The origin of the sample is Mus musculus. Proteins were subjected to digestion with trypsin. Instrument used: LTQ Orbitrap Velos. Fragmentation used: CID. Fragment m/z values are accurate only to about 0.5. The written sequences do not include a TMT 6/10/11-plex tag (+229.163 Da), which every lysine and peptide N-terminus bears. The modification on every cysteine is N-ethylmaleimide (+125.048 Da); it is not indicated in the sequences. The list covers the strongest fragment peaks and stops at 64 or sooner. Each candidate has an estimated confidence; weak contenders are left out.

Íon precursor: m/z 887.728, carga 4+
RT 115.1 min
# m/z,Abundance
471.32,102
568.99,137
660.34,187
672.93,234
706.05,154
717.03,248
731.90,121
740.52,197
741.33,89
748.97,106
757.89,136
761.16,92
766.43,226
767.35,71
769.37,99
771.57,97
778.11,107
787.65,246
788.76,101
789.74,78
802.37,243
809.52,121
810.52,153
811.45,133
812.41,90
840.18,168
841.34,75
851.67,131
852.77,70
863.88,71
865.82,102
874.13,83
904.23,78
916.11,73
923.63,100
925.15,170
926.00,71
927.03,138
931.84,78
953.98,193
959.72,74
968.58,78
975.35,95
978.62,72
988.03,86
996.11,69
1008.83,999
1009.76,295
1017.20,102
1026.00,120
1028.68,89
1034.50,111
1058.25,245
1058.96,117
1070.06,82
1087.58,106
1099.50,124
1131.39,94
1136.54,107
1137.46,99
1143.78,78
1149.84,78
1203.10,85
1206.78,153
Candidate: QIPLQSPDLEFGSGFQPQVLPTQPSPVAPSR isolated at M+1 [0.15]; QIPLQSPDLEFGSGFQ(deam)PQVLPTQPSPVAPSR [0.10]
Precursor neutral mass: 3546.883 Da (M+1 peak)
Fragment ions (best match):
  787.65 y15++
  925.15 y17++
  810.52 y8
  568.99 y11++
  851.67 y16++
  809.52 b5
  1136.54 y11
  471.32 b2
  923.63 b15++
  1149.84 b19++
  916.11 y17-H2O++
  978.62 b16-H2O++